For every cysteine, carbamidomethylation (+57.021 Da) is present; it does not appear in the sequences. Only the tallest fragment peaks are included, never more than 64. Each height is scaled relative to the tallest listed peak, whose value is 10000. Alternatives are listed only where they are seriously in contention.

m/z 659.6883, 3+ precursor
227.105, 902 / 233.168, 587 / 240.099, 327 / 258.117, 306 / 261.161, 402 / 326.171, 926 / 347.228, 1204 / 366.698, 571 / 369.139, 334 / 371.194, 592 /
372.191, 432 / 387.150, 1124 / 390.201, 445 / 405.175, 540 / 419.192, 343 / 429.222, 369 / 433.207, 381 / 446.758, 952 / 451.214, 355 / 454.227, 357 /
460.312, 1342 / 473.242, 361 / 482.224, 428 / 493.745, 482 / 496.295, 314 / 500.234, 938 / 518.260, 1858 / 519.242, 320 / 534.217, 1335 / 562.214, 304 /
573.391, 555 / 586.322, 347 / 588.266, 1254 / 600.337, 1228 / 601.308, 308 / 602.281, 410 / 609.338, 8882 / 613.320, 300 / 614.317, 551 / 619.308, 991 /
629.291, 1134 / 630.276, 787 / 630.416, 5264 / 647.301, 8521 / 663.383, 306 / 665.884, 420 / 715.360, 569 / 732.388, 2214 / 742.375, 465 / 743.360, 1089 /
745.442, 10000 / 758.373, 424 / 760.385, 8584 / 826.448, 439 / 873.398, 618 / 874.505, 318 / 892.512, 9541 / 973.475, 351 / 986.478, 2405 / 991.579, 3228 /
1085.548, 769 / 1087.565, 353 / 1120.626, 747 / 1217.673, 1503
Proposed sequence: LFEQEIPEVFDGLITVK
ID confidence: medium
Other contenders: LFEQEIPEVFDGLISIK, very low
The fragments do not clearly separate these candidates.
Precursor neutral mass: 1976.043 Da
Peak identities for the leading candidate:
b2: 261.161
internal-PEV: 326.171
y3: 347.228
internal-EQE-H2O: 369.139
internal-QEI: 371.194
b3-H2O: 372.191
internal-EQE: 387.150
b3: 390.201
internal-FEQ: 405.175
internal-VFDG: 419.192
internal-FDGL: 433.207
y8^2: 446.758
y4: 460.312
y9^2: 496.295
internal-EQEI: 500.234
b4: 518.260
internal-FEQE: 534.217
y5: 573.391
internal-PEVFD: 588.266
y11-H2O^2: 600.337
y11^2: 609.338
a5: 619.308
b5-H2O: 629.291
b5-NH3: 630.276
y6: 630.416
b5: 647.301
y12^2: 665.884
a6: 732.388
b6-H2O: 742.375
b6-NH3: 743.360
y7: 745.442
b6: 760.385
y8-H2O: 874.505
y8: 892.512
b8: 986.478
y9: 991.579
b9: 1085.548
y10: 1120.626
y11: 1217.673

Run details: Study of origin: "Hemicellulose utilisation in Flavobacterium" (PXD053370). The sample analysed here came from Flavobacterium sp. F52. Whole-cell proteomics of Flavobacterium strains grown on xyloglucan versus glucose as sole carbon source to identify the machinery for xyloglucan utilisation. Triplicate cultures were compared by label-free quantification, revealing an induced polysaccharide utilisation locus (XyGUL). Sample details: material: whole cells; medium: minimal A medium with glucose. The sample was digested using trypsin. Source instrument: Orbitrap Fusion.